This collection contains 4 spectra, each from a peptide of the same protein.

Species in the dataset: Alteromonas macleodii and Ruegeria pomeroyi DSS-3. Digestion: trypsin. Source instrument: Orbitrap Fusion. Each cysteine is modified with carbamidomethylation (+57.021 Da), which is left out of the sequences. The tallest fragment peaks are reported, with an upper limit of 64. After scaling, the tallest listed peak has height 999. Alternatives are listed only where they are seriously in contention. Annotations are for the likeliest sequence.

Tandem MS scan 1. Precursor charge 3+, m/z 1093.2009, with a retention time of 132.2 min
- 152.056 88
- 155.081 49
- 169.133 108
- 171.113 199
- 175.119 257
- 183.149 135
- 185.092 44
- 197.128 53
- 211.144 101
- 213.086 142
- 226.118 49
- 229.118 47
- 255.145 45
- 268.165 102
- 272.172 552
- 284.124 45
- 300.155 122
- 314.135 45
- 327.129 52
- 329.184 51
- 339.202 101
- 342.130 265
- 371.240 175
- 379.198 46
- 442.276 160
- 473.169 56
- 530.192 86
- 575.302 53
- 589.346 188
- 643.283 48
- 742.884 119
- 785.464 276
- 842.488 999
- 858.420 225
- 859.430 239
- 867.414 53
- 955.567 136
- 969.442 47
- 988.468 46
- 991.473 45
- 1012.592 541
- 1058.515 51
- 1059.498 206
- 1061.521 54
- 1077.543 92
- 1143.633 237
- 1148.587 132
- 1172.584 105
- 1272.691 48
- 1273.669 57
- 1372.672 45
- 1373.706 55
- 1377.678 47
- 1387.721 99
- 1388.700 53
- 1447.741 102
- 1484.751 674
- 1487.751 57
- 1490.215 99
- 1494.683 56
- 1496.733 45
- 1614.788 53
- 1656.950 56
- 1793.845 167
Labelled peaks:
155.081  int. GP
169.133  int. PV-CO
171.113  b2+
175.119  y1+
183.149  int. PL-CO
185.092  int. PD-CO
197.128  int. PV
211.144  int. PL
213.086  int. PD
255.145  y2-NH3+
268.165  int. PLG
272.172  y2+
300.155  b3+
339.202  int. PLGA
342.130  int. EPD
371.240  y3+
379.198  b4-H2O+
442.276  y4+
473.169  int. PDEM
530.192  int. PDEMG
589.346  y5+
742.884  y14++
785.464  y7+
842.488  y8+
955.567  y9+
1012.592  y10+
1143.633  y11+
1447.741  b14+
1484.751  y14+
1793.845  b17+
Match: GLEPLGAFKGFCVAGCEPDEMGIGPVFAVPR (prob. 0.99)

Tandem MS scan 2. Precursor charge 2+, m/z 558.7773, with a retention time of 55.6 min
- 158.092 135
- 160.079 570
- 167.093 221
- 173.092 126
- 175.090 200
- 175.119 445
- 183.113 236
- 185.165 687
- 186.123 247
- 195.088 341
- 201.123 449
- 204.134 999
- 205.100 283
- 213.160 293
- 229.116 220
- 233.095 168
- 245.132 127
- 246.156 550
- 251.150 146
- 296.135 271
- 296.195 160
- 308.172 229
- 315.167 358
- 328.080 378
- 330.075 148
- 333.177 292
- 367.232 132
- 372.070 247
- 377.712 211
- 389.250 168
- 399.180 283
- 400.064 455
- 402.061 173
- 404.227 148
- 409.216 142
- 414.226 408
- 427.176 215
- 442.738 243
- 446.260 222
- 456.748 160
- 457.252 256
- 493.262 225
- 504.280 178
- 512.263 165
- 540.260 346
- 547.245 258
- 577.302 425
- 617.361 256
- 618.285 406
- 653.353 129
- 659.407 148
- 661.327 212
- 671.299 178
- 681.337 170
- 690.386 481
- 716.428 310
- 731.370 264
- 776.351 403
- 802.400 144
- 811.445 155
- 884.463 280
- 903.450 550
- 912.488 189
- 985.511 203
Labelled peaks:
186.123  y2-H2O+
204.134  y2+
205.100  a2+
233.095  b2+
296.135  int. TGH
308.172  int. GHL
315.167  y3-H2O+
333.177  y3+
399.180  a4+
409.216  int. TGHL
414.226  y7++
427.176  b4+
442.738  y8++
446.260  y4+
493.262  y9++
512.263  a5+
540.260  b5+
577.302  y5+
671.299  b6+
690.386  y6+
884.463  y8+
985.511  y9+
Match: MTGHLMLEGK (prob. 0.90)
Probable co-eluting peptide: VITAIAGEDAR, 2+, precursor 558.31. Ions: y1+ 175.119, b2+ 213.160, y2+ 246.156, y5+ 547.245, y6+ 618.285, y7+ 731.370, y8+ 802.400, y9+ 903.450

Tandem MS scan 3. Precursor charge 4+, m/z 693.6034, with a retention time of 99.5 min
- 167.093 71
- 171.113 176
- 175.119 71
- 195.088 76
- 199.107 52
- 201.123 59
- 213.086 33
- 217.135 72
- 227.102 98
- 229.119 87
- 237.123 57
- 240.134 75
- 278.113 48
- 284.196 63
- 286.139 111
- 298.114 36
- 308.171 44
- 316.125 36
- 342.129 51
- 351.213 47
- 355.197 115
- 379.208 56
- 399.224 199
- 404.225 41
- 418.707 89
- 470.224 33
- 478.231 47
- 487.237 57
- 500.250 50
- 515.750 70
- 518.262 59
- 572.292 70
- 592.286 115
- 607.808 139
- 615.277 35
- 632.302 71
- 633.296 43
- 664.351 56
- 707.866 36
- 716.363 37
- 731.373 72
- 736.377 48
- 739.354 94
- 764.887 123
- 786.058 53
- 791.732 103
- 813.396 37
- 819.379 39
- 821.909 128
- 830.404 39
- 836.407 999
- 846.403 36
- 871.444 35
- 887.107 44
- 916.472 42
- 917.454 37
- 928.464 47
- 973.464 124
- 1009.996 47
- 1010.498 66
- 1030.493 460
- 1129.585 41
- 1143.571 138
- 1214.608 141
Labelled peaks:
167.093  int. GH-CO
171.113  b2+
175.119  y1+
195.088  int. GH
199.107  int. PE-CO
201.123  int. SI
213.086  int. DP
227.102  int. PE
229.119  int. ID
278.113  int. YN
284.196  b3+
286.139  int. GID
308.171  int. IGH
316.125  int. NGGS
342.129  int. DPE
355.197  int. PEK
379.208  int. AIGH
399.224  b4+
404.225  y4+
418.707  y8++
470.224  int. DPEK
478.231  y9-H2O++
487.237  y9++
515.750  y10++
518.262  int. PEKY
572.292  y11++
592.286  y6+
607.808  y12++
632.302  int. PEKYN
664.351  y13++
707.866  y14++
716.363  y21+++
731.373  int. PEKYNV
736.377  y15++
739.354  y7+
764.887  y16++
791.732  y23+++
813.396  y17-NH3++
819.379  y8-NH3+
821.909  y17++
836.407  y8+
916.472  b8+
928.464  y19++
973.464  y9+
1009.996  y20++
1010.498  y20++ M+1
1030.493  y10+
1129.585  b10+
1143.571  y11+
1214.608  y12+
Match: LGIDPEKYNVNGGSIAIGHPFGMTGAR (prob. 0.99)

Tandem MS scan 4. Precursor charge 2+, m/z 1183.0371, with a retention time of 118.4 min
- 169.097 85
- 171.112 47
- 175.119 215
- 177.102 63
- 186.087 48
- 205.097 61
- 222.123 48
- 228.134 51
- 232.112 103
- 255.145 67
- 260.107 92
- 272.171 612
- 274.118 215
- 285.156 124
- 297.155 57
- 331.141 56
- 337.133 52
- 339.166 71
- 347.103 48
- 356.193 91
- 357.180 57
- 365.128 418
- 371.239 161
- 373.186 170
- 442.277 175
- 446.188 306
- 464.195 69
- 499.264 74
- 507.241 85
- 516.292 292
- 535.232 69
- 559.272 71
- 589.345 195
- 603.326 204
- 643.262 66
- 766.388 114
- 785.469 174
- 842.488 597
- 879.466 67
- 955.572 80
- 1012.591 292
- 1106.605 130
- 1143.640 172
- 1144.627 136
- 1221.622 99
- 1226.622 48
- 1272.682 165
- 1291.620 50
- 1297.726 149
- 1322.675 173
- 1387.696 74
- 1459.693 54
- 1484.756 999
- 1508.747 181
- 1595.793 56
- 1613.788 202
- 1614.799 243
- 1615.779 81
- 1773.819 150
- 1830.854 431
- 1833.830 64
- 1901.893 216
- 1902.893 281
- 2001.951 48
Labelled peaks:
171.112  int. VA
175.119  y1+
177.102  a2+
205.097  b2+
228.134  int. VAG
232.112  int. CV-CO
255.145  y2-NH3+
260.107  int. CV
272.171  y2+
331.141  int. CVA
337.133  a3+
347.103  int. GCE
365.128  b3+
371.239  y3+
442.277  y4+
446.188  b4-H2O+
464.195  b4+
507.241  a5+
535.232  b5+
589.345  y5+
785.469  y7+
842.488  y8+
955.572  y9+
1012.591  y10+
1143.640  y11+
1272.682  y12+
1387.696  y13+
1484.756  y14+
1595.793  y15-H2O+
1613.788  y15+
1614.799  y15+ M+1
1773.819  y16+
1830.854  y17+
1901.893  y18+
1902.893  y18+ M+1
Match: GFCVAGCEPDEMGIGPVFAVPR (prob. 0.99)

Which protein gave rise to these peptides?
acetyl-CoA C-acyltransferase (SPO0773, Q5LVC9, Ruegeria pomeroyi).

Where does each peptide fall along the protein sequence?
GLEPLGAFKGFCVAGCEPDEMGIGPVFAVPR (267-297), GFCVAGCEPDEMGIGPVFAVPR (276-297), LGIDPEKYNVNGGSIAIGHPFGMTGAR (329-355), MTGHLMLEGK (356-365).

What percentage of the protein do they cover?
68 of 391 residues covered (17%).